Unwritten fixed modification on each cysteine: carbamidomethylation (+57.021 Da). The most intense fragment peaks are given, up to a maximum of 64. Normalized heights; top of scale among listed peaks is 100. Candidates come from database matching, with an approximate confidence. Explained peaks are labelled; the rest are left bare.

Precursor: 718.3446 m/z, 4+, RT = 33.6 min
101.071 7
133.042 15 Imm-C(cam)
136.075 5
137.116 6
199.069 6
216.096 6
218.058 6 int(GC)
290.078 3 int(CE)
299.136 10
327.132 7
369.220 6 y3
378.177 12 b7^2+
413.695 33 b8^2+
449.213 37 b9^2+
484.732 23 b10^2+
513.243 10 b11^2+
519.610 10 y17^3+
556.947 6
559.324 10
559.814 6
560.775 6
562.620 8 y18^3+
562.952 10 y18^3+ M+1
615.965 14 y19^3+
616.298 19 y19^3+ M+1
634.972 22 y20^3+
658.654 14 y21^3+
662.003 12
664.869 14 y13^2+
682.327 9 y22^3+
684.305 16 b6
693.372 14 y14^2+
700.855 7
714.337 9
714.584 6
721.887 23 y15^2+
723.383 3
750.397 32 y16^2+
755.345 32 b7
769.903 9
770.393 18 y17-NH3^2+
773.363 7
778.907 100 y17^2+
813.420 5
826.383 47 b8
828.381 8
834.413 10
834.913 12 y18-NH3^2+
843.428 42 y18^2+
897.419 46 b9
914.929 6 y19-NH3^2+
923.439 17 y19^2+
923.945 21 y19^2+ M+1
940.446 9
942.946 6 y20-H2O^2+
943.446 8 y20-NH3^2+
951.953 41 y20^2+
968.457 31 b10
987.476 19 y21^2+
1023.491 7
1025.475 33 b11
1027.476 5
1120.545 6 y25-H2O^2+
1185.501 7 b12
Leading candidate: [Acetyl]-MDRPAAAAAAGCEGGGGPNPGPAGGRRPPR (high, 90%)
Formula: C116H188N44O38S2 | Theoretical neutral mass: 2869.3573 Da | Matched intensity: 83% | Protein: Phosphatidylinositol-3-phosphate phosphatase MTMR1 (MTMR1, Q13613) | Location: 1-30 | Organism: Homo sapiens | Measured neutral mass: 2869.349 Da

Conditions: The sample is from Homo sapiens. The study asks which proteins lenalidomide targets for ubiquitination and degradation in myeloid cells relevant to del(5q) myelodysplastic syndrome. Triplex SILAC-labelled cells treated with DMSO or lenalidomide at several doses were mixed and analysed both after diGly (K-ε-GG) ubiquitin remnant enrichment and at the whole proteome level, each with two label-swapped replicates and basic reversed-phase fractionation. The sample was digested using trypsin. Precursors were fragmented using HCD.